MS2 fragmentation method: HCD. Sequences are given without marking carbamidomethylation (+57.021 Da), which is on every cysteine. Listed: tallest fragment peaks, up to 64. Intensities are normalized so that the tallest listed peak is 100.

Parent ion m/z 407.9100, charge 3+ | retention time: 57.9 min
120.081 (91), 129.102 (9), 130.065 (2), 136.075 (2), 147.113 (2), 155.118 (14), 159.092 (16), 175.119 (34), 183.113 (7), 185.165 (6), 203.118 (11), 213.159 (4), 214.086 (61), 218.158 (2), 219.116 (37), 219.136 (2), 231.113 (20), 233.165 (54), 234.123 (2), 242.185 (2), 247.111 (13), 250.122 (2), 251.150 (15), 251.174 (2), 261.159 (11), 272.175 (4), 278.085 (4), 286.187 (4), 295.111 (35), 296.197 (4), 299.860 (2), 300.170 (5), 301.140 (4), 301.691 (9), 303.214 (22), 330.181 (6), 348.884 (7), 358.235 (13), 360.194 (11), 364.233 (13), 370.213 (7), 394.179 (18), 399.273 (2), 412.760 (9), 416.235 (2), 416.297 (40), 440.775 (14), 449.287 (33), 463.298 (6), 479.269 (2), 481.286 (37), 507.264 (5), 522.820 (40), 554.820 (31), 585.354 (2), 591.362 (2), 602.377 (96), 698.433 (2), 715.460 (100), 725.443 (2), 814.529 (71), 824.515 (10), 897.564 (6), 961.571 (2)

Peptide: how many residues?
Residue count: 10.

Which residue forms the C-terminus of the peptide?
V (valine).

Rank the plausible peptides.
LFM[+15.9949]VLWLKGV
Reliability: 0.90

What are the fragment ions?
120.081  Imm-F
159.092  Imm-W
233.165  a2
261.159  b2
301.691  y5²⁺
358.235  y6²⁺
399.273  y4-NH3
416.297  y4
449.287  y8-CH4SO²⁺
481.286  y8²⁺
507.264  b4
522.820  y9-CH4SO²⁺
554.820  y9²⁺
585.354  y5-NH3
602.377  y5
698.433  y6-NH3
715.460  y6
814.529  y7
897.564  y8-CH4SO
961.571  y8

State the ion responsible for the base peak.
m/z 715.460 represents y6, namely the last 6 residues (LWLKGV), charge 1+.

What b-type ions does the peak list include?
b2 and b4.